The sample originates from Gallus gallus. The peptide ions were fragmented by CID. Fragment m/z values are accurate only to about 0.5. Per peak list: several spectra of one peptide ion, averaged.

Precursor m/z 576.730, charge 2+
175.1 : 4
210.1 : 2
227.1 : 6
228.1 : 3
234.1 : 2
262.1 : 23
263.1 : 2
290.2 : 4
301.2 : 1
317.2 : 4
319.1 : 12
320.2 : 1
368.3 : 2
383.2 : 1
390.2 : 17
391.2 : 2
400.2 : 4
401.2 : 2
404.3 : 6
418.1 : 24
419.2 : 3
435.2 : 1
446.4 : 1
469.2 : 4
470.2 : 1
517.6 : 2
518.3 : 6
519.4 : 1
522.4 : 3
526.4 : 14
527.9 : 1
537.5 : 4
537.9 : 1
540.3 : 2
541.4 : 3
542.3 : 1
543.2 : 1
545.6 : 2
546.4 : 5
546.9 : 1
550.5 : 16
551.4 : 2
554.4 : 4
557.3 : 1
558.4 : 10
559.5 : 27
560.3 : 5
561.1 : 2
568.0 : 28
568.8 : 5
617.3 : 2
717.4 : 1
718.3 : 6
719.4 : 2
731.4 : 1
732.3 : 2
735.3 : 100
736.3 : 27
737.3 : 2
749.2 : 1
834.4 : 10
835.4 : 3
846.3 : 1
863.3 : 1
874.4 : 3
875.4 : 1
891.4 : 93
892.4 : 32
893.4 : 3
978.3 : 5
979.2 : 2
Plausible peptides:
- TC[+57.0215]GVC[+57.0215]GNNDR	99%
Formula: C41H69N17O18S2; Protein match: Vitellogenin-1 (VTG1, P87498); Position in protein: 1777-1786; Taxon: Gallus gallus
Interpreted peaks:
m/z 175.1: y1
m/z 262.1: b2
m/z 290.2: y2
m/z 319.1: b3
m/z 368.3: y6^2
m/z 390.2: a4
m/z 400.2: b4-H2O
m/z 401.2: b4-H2O isotope
m/z 404.3: y3
m/z 418.1: b4
m/z 419.2: b4 isotope
m/z 518.3: y4
m/z 519.4: y4 isotope
m/z 526.4: y9^2
m/z 568.0: p-H2O^2
m/z 617.3: b6-H2O
m/z 718.3: y6-NH3
m/z 719.4: y6-NH3 isotope
m/z 732.3: b7-NH3
m/z 735.3: y6
m/z 736.3: y6 isotope
m/z 834.4: y7
m/z 874.4: y8-NH3
m/z 875.4: y8-NH3 isotope
m/z 891.4: y8
m/z 892.4: y8 isotope
m/z 978.3: b9
m/z 979.2: b9 isotope